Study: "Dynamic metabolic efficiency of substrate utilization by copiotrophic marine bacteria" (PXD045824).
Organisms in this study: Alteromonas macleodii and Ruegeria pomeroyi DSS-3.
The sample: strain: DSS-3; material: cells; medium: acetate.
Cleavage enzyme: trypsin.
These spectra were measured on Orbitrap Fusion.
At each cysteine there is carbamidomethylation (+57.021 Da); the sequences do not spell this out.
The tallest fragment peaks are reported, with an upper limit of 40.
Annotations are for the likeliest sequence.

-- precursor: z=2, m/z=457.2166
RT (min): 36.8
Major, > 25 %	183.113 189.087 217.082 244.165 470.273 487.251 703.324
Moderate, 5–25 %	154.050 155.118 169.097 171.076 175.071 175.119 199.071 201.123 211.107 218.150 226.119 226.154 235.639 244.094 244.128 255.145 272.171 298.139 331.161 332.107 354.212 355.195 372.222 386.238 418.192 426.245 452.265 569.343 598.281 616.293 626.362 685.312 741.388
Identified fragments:
y2 +PK	244.165
y3 +Q	372.222
y4 +D	487.251
y4^2+	244.128
y5 +E	616.293
y6 +S	703.324
b2 +(-17.03)-QV	211.107
b3 +S	298.139
y2-H2O	226.154
y3-H2O	354.212
y3-NH3	355.195
y5-H2O	598.281
y6-H2O	685.312
a2	183.113
int. SE-CO	189.087
int. SE-H2O	199.071
int. SE	217.082
int. QP	226.119
int. DQ	244.094
int. SED	332.107
Best match: (-17.03)-QVSEDQPK
Match probability: 99%
Elemental formula: C38H60N10O16 | Precursor error: -0.3 ppm | Taxon: Ruegeria pomeroyi | Order taken from the database: Q1-V2, P7-K8